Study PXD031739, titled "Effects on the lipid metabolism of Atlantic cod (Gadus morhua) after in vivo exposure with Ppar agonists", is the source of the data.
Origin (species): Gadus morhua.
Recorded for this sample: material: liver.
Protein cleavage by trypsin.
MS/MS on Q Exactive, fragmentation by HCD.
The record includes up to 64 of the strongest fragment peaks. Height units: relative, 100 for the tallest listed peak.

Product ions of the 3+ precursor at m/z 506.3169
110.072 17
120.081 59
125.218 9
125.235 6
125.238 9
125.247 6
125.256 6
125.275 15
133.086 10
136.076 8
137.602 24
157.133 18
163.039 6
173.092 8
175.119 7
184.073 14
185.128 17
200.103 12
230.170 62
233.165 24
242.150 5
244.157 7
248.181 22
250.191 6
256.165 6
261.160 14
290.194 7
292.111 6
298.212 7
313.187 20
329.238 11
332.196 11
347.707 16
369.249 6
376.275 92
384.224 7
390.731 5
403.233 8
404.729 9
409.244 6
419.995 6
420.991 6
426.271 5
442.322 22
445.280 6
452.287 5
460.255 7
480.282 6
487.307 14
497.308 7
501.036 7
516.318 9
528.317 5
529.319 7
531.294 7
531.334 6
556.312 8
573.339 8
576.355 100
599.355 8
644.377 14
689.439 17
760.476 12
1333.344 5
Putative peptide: FLAQLALALAEK[TMT6plex] (high)
PTMs: a TMT 6/10/11-plex tag on K12
Molecular formula: C69[13C]4H122N15[15N]O18
Calculated mass: 1515.9228 Da
Mass error: +4.0 ppm
Backbone bonds with an ion: 9 of 11
Ions assigned:
110.072 17 ?
120.081 59 imm F
125.218 9 ?
125.235 6 ?
125.238 9 ?
125.247 6 ?
125.256 6 ?
125.275 15 ?
133.086 10 ?
136.076 8 ?
137.602 24 ?
157.133 18 internal LA-CO
163.039 6 ?
173.092 8 ?
175.119 7 ?
184.073 14 ?
185.128 17 internal LA
200.103 12 internal AQ
230.170 62 cleaved tag
233.165 24 a2
242.150 5 internal QL
244.157 7 y2-H2O++
248.181 22 ?
250.191 6 ?
256.165 6 internal ALA
261.160 14 b2
290.194 7 ?
292.111 6 ?
298.212 7 internal LAL
313.187 20 internal LAQ
329.238 11 ?
332.196 11 b3
347.707 16 ?
369.249 6 internal LALA
376.275 92 y1
384.224 7 internal AQLA
390.731 5 ?
403.233 8 ?
404.729 9 ?
409.244 6 ?
419.995 6 ?
420.991 6 ?
426.271 5 internal LAQL
442.322 22 ?
445.280 6 ?
452.287 5 ?
460.255 7 b4
480.282 6 ?
487.307 14 y2-H2O
497.308 7 ?
501.036 7 ?
516.318 9 ?
528.317 5 ?
529.319 7 ?
531.294 7 ?
531.334 6 ?
556.312 8 b5-NH3
573.339 8 b5
576.355 100 y3
599.355 8 ?
644.377 14 b6
689.439 17 y4
760.476 12 y5
1333.344 5 ?